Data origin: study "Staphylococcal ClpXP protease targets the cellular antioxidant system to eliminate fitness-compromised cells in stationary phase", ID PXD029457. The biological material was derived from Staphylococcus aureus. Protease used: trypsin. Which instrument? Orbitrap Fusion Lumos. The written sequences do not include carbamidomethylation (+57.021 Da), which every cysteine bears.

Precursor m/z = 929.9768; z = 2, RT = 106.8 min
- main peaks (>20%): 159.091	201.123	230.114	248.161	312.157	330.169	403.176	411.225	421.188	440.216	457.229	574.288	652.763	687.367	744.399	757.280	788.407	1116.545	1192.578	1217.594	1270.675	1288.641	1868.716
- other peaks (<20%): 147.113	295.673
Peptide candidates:
  DLTQLATDNVTIYYTK 0.99
Mods: none; Chemical formula: C83H131N19O29; Matched intensity: 66%; Measured neutral mass: 1857.939 Da; Stretches of unproven order: D1-T3, Q4-L5, D8-V10
Peak identities: y1 147.113 | y2 248.161 | y3 411.225 | y4 574.288 | y5 687.367 | y6 788.407 | y9 1116.545 | y10 1217.594 | y11 1288.641 | b3 330.169 | b3-H2O 312.157 | b4-H2O 440.216 | a2 201.123 | internal-TQ 230.114